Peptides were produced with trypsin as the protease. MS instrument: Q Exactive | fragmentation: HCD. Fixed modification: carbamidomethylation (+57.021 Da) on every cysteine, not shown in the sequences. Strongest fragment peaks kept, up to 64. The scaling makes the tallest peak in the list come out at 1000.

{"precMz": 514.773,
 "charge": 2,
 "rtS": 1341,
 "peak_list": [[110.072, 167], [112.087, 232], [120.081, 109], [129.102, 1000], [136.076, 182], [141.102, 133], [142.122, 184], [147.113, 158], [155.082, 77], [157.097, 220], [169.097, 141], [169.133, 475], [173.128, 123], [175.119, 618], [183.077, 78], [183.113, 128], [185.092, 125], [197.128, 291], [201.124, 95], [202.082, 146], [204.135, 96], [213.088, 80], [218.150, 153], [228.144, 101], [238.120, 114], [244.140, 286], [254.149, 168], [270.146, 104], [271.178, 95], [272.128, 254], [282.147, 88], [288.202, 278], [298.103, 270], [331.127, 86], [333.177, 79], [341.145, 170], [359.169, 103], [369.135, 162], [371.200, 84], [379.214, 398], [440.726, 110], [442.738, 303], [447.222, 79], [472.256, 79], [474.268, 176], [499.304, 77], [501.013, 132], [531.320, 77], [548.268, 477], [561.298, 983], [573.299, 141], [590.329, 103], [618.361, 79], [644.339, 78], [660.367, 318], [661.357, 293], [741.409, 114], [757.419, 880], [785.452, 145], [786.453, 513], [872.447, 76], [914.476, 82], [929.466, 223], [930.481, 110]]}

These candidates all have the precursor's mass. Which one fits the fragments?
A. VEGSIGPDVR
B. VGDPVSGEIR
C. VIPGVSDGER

Which one? B, VGDPVSGEIR. Matched b and y fragment ions: 2 for A, 10 for B and 2 for C.

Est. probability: 99%
Labelled peaks:
  112.09 imm R-NH3
  129.10 a2
  157.10 b2
  169.13 internal PV-CO
  175.12 y1
  185.09 internal DP-CO
  197.13 internal PV
  213.09 internal DP
  271.18 y2-NH3
  288.20 y2
  379.21 y7 2+
  474.27 y4
  561.30 y5
  660.37 y6
  757.42 y7
  872.45 y8
  929.47 y9